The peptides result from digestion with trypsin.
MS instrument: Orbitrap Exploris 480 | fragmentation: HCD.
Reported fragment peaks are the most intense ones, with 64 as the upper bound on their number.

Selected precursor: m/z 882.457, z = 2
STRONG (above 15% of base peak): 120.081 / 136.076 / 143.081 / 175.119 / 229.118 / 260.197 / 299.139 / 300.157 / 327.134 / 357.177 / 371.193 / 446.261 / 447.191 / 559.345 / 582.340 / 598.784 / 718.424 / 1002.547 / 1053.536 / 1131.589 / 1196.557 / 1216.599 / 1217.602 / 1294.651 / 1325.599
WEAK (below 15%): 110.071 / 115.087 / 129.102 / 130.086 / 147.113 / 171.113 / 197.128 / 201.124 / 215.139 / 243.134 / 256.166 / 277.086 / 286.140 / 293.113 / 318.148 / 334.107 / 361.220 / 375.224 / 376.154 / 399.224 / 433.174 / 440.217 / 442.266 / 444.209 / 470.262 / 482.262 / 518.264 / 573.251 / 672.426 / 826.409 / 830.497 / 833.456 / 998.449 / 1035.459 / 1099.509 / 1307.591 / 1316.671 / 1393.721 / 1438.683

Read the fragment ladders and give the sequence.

Precursor m/z = 882.457, charge = 2+, neutral mass = 1762.899 Da.

From a start of water plus a proton (19.018), the y ions read from the C-terminal end:
y1 147.113: +128.095 = K
y2 260.197: +113.084 = L/I
y3 375.224: +115.027 = D
y4 446.261: +71.037 = A
y5 559.345: +113.084 = L/I
y6 672.426: +113.081 = L/I
y8 830.497: +158.071 = perhaps A + S, or G + T (order unknown)
y10 1002.547: +172.050 = perhaps D + G (order unknown)
y11 1131.589: +129.042 = E
y12 1294.651: +163.062 = Y
y13 1393.721: +99.070 = V
Remainder from the last y ion to MH+: 370.19 = residues left unassigned

b ladder, read from the N-terminal end, beginning with a proton (1.007):
b2 143.081: +142.074 = a mass that would fit A + A
b3 256.166: +113.085 = L/I
b4 371.193: +115.027 = D
b5 470.262: +99.069 = V

These steps get as far as <142.074>LDVYE<172.050><158.071>LLADLK, leaving the gaps open. L stands for leucine or isoleucine, which have the same mass.

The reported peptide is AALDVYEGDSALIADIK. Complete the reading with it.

- AA: calculated 142.074, observed 142.074
- GD: calculated 172.048, observed 172.050
- SA: calculated 158.069, observed 158.071
The peptide's calculated mass is 1762.899 Da.

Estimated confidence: confident, 99%
Interpreted peaks: Y immonium 136.076, b4 371.193, y12 1294.651, y10 1002.547, y11 1131.589, y4 446.261, b2 143.081, int ALD 300.157, y5 559.345, y2 260.197, b3 256.166, b5 470.262, a5 442.266, a2 115.087, y8 830.497, y1 147.113, y1-H2O 129.102, y6 672.426, int ALDV 399.224, y3 375.224, y13 1393.721, y1-NH3 130.086